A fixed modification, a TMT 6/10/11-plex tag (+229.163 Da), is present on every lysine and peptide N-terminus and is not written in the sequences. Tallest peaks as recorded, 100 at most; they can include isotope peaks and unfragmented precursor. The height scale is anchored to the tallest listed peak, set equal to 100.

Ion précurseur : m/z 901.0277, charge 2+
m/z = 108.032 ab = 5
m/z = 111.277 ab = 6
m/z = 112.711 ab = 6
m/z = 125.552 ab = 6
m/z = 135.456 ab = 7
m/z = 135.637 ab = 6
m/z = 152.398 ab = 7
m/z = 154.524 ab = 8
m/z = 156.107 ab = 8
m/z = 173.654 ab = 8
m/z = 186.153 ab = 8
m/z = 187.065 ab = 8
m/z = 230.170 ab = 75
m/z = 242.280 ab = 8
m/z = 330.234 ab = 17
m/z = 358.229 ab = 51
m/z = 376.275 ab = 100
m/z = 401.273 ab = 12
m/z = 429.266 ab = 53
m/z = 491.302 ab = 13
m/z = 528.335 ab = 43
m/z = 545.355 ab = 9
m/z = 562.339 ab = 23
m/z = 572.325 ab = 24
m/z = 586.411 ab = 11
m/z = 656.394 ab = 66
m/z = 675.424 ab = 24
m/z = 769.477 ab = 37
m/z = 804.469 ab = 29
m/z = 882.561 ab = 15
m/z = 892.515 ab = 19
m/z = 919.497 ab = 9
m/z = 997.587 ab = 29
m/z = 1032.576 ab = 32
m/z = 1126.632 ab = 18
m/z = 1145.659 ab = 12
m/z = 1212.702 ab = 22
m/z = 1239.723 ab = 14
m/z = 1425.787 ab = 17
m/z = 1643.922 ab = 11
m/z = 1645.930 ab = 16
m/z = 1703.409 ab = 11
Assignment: QAVQILDELADK
Match probability: 0.99
Monoisotopic mass: 1800.0399 Da | Precursor mass error: +0.5 ppm | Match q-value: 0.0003
Interpreted peaks:
230.170  intact tag
330.234  a1
358.229  b1
376.275  y1
401.273  a2
429.266  b2
491.302  y2
528.335  b3
562.339  y3
656.394  b4
675.424  y4
769.477  b5
804.469  y5
882.561  b6
892.515  parent-NH3²⁺
919.497  y6
997.587  b7
1032.576  y7
1126.632  b8
1145.659  y8
1239.723  b9
1425.787  b11

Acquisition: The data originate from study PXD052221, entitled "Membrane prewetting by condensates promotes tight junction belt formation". Sample origin: Canis lupus familiaris. The sample was digested using trypsin. Spectrometer: Orbitrap Fusion Lumos.